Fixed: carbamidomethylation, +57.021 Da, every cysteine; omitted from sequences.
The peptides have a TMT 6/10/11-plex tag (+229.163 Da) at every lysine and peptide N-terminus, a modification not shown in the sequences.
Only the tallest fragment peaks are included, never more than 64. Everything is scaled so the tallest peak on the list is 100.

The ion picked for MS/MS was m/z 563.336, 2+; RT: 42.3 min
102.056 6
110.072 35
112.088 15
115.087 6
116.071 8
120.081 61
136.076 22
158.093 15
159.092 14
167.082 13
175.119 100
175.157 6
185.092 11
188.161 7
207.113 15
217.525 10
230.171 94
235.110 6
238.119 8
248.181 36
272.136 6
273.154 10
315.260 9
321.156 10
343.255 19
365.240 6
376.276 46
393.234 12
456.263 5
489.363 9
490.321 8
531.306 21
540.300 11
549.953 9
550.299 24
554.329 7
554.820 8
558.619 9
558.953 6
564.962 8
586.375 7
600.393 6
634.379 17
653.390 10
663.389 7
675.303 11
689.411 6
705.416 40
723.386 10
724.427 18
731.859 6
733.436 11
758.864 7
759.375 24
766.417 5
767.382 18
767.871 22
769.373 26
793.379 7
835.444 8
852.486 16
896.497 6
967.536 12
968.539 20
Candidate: YFIALNR
Confidence: 95%
Close rivals: n/a
Mods: only the fixed ones | Chemical formula: C51[13C]4H85N12[15N]O12 | Explained intensity: 39% | Cleavages seen: 5 of 6 | Organism: Rattus norvegicus | Neutral mass: 1124.657 Da | Residues the ladder does not order: L5-N6
Peak assignments:
102.056 6 unknown
110.072 35 unknown
112.088 15 Imm-R-NH3
115.087 6 unknown
116.071 8 unknown
120.081 61 Imm-F
136.076 22 Imm-Y
158.093 15 y(1)-NH3+
159.092 14 unknown
167.082 13 unknown
175.119 100 y(1)+
175.157 6 unknown
185.092 11 unknown
188.161 7 unknown
207.113 15 unknown
217.525 10 unknown
230.171 94 whole tag
235.110 6 unknown
238.119 8 unknown
248.181 36 unknown
272.136 6 y(2)-NH3+
273.154 10 unknown
315.260 9 unknown
321.156 10 unknown
343.255 19 unknown
365.240 6 a(1)+
376.276 46 unknown
393.234 12 b(1)+
456.263 5 y(4)-NH3+
489.363 9 unknown
490.321 8 unknown
531.306 21 unknown
540.300 11 b(2)+
549.953 9 unknown
550.299 24 unknown
554.329 7 parent-H2O++
554.820 8 parent-NH3++
558.619 9 unknown
558.953 6 unknown
564.962 8 unknown
586.375 7 y(5)+
600.393 6 unknown
634.379 17 unknown
653.390 10 b(3)+
663.389 7 unknown
675.303 11 unknown
689.411 6 unknown
705.416 40 unknown
723.386 10 unknown
724.427 18 b(4)+
731.859 6 unknown
733.436 11 y(6)+
758.864 7 unknown
759.375 24 unknown
766.417 5 unknown
767.382 18 unknown
767.871 22 unknown
769.373 26 unknown
793.379 7 unknown
835.444 8 unknown
852.486 16 unknown
896.497 6 unknown
967.536 12 unknown
968.539 20 unknown

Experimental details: Organism: Rattus norvegicus. The study asks how gonadotropin-releasing hormone (GnRH) stimulation changes protein abundance and protein phosphorylation in the rat adenohypophysis, in relation to FSH synthesis and secretion. Male rats received a GnRH analog (gonadorelin) or served as negative controls, three pooled replicates per group. Samples were TMT-labelled, combined, fractionated by high-pH HPLC and analysed for the proteome and an IMAC-enriched phosphoproteome. Conditions of this sample: material: adenohypophysis; multiplexed conditions: negative control and GnRH (gonadorelin) treated. Protease: trypsin. Instrument used: Q Exactive HF. Fragmentation used: HCD.